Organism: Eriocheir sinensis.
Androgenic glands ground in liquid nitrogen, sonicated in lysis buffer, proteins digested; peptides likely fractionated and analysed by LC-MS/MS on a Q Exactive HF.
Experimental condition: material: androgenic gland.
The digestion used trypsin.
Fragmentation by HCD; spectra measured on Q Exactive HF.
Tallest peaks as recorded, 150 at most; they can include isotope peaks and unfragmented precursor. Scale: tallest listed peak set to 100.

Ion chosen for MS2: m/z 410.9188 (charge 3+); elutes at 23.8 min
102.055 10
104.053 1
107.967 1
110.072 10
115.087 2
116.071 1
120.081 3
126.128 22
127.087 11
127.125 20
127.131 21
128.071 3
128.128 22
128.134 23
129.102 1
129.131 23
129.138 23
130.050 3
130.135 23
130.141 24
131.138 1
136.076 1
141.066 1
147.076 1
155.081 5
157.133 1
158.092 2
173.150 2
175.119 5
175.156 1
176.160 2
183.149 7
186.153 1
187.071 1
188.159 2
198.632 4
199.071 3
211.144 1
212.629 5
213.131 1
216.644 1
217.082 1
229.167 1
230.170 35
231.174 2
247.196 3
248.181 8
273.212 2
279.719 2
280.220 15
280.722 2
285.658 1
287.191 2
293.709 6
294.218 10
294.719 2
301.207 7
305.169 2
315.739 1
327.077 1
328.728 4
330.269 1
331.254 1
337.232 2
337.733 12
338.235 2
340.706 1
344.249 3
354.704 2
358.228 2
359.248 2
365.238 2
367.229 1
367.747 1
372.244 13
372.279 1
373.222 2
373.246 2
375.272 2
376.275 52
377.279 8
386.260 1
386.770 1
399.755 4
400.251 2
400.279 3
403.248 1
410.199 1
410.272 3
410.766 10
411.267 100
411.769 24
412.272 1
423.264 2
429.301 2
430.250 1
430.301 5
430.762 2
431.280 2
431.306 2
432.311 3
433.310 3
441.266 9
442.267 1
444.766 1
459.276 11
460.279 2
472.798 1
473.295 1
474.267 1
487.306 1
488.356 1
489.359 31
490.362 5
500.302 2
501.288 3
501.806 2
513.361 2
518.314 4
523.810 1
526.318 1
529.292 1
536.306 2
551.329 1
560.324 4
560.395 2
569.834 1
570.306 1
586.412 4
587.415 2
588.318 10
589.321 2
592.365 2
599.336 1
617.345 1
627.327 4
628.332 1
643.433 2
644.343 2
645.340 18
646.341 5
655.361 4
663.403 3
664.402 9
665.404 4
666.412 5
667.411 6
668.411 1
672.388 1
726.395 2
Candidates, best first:
  (tmt)-AASEGPLK(tmt) [99%]
Formula: C49[13C]8H97N11[15N]2O16
Theoretical neutral mass: 1229.7385 Da
Precursor mass error: -3.2 ppm
Intensity explained: 52%
Backbone bonds with an ion: 7 of 7
Protein: Glyceraldehyde-3-phosphate dehydrogenase (D7RF64)
Peak identities: y1 (376.275); cleaved tag (230.170); y2 (489.359); tag reporter (130.141); tag reporter (130.135); tag reporter (129.138); tag reporter (129.131); tag reporter (128.134); tag reporter (126.128); tag reporter (128.128); tag reporter (127.131); tag reporter (127.125); b5 (645.340); b2 (372.244); b3 (459.276); immonium E (102.055); b4 (588.318); b3-H2O (441.266); y1 isotope (377.279); b1 (301.207); y3++ (293.709); y2 isotope (490.362); b5 isotope (646.341); y3 (586.412); a4 (560.324); b5-H2O (627.327); a2 (344.249); b4 isotope (589.321); b3 isotope (460.279); a1 (273.212); y4 (643.433); b2 isotope (373.246); cleaved tag isotope (231.174); a3 (431.280); y3 isotope (587.415); y1-NH3 (359.248); b3-H2O isotope (442.267); a5 (617.345); tag reporter (131.138); b4-H2O (570.306); b5-H2O isotope (628.332)